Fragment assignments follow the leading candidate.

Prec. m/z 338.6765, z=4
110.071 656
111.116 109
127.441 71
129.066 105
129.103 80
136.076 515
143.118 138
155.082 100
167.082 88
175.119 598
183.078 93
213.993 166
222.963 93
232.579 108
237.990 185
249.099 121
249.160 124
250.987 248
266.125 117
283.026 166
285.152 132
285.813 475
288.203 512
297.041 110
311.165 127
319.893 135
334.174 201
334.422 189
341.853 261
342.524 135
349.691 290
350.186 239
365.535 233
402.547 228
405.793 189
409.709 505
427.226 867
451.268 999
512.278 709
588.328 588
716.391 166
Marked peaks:
110.071 → H immonium
129.066 → int(AG)
136.076 → Y immonium
175.119 → y1
266.125 → int(HQ)
285.152 → y6(3+)
288.203 → y2
334.174 → p-H2O(4+)
334.422 → p-NH3(4+)
341.853 → y8(3+)
350.186 → y5-NH3(2+)
365.535 → y9(3+)
427.226 → y6(2+)
451.268 → y3
512.278 → y8(2+)
588.328 → y4
716.391 → y5
Call: QEAGLHQHYIR
Match confidence: almost certain, 99%
Close rivals: nothing close
Molecular formula: C59H90N20O17
Monoisotopic mass: 1350.6793 Da
Precursor error: -1.8 ppm
Backbone bonds with an ion: 8 of 10
Protein match: Zinc finger protein 576 (ZNF576, Q9H609)
Position in protein: 154-164
Organism: Homo sapiens
Order not shown by the fragments: Q1-E2, G4-L5

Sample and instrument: Sample source (organism): Homo sapiens. Frag. method: HCD.